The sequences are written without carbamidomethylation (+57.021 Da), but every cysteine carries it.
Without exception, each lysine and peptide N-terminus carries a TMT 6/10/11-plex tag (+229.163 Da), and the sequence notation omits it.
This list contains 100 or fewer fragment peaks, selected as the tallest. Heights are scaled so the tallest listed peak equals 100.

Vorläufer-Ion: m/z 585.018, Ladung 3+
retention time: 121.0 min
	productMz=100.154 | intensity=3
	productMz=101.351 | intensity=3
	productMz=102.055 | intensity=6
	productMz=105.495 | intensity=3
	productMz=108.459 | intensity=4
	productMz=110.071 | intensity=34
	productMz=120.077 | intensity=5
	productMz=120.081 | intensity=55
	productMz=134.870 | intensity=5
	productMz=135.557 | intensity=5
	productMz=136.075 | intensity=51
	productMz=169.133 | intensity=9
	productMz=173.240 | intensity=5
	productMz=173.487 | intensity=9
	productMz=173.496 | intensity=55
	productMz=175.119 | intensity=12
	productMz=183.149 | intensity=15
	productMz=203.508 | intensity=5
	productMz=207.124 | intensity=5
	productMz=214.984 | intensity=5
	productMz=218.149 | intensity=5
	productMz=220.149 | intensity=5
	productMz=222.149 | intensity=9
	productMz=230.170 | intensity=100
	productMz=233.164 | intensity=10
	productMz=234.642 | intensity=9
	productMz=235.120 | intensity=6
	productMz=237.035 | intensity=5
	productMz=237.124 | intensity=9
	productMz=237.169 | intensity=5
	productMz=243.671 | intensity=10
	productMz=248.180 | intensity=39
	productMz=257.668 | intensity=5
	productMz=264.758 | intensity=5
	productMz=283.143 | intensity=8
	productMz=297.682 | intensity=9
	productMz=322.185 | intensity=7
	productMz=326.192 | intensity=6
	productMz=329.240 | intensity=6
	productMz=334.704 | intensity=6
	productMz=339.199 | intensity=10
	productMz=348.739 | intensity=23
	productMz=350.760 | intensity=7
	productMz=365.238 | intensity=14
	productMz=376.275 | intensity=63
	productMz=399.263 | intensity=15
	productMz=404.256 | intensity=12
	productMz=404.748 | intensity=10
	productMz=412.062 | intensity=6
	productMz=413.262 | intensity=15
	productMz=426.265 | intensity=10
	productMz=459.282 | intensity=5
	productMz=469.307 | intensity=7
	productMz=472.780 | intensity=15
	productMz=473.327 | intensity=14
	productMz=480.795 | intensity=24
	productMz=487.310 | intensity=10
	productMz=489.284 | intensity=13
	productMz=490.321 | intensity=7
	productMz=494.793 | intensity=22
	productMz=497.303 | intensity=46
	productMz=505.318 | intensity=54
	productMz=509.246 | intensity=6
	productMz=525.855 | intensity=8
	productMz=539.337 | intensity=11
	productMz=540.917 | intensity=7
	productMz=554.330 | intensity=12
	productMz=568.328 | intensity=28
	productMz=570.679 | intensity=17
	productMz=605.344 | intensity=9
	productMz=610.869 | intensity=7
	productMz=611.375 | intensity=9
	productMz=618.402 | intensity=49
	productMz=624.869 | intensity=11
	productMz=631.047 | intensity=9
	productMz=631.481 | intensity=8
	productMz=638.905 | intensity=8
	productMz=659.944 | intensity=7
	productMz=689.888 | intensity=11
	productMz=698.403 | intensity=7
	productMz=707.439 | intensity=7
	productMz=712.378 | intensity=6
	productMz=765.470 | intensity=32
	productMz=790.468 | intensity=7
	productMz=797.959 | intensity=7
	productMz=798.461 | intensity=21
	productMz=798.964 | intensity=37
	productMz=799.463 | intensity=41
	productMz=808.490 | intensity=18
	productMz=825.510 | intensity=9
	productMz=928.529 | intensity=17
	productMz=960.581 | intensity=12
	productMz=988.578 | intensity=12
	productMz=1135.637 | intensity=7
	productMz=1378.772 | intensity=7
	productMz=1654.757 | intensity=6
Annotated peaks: {"tag ion": 230.170, "y1": 376.275, "imm. F": 120.081, "y2": 505.318, "imm. Y": 136.075, "y3": 618.402, "b3-NH3": 497.303, "y4": 765.470, "b8++": 568.328, "b7++": 494.793, "b6-NH3": 808.490, "y5": 928.529, "b6++": 413.262, "a7": 960.581, "b6-H2O++": 404.256, "b7": 988.578, "b9++": 624.869, "b6-NH3++": 404.748, "y2-H2O": 487.310, "b2-NH3": 426.265, "b2++": 222.149, "b6": 825.510, "b4-NH3++": 297.682, "b8": 1135.637, "b5-NH3": 707.439, "imm. E": 102.055, "b3++": 257.668}
Suggested sequence: GRAPLTYFLEK
Chance of being right: 99%
Other possibilities: none close
Mods: only the fixed ones
Theoretical neutral mass: 1752.0340 Da
Bond coverage: 7 of 10
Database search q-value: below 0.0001
Measured neutral mass: 1752.032 Da

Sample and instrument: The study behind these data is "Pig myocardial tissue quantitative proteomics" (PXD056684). Sample: Sus scrofa domesticus. Experimental condition: strain: Large White; material: myocardial tissue. Digestion of the proteins employed trypsin. How were the spectra acquired? On Orbitrap Fusion, using HCD.